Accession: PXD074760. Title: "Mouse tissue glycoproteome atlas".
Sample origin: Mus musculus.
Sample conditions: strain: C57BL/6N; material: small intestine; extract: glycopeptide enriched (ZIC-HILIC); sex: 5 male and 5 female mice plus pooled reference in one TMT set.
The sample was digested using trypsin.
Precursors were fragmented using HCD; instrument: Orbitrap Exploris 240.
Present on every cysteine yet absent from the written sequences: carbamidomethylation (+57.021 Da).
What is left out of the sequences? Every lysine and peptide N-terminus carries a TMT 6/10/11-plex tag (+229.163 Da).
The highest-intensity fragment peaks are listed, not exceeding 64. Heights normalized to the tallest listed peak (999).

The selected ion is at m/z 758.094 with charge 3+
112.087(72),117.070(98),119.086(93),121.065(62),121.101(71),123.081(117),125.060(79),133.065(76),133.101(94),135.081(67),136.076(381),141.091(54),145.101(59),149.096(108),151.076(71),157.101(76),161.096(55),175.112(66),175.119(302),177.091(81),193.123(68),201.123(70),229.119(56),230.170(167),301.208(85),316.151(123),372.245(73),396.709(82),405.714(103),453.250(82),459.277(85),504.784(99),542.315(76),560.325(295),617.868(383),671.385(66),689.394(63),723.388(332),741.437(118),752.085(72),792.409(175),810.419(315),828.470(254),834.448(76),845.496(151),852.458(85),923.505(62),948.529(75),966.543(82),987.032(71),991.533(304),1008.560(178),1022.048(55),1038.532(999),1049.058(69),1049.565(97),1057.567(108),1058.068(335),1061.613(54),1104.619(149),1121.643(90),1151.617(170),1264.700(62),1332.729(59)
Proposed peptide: AASTYSLDILYSGSGILRR (secure)
Modified residues: only the fixed ones
Calculated mass: 2271.2426 Da
Explained intensity: 68%
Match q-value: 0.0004
Protein: Microsomal triglyceride transfer protein large subunit (Mttp, O08601)
Location: 626-644
Taxon: Mus musculus
Residues the ladder does not order: S12-R18
Peak annotations:
175.119 → y1 +R
845.496 → y8
1008.560 → y9 +Y
504.784 → y9++
1121.643 → y10 +L
617.868 → y11++ +I
301.208 → b1 +A
372.245 → b2 +A
459.277 → b3 +S
560.325 → b4 +T
723.388 → b5 +Y
810.419 → b6 +S
923.505 → b7 +L
1038.532 → b8 +D
1151.617 → b9 +I
1264.700 → b10 +L
1049.565 → b18++
741.437 → y7-NH3
828.470 → y8-NH3
991.533 → y9-NH3
1104.619 → y10-NH3
1332.729 → y12-NH3
542.315 → b4-H2O
792.409 → b6-H2O
752.085 → parent-H2O+++
201.123 → SL internal
229.119 → LD internal
316.151 → SLD internal
112.087 → R-NH3 immonium
136.076 → Y immonium
230.170 → cleaved tag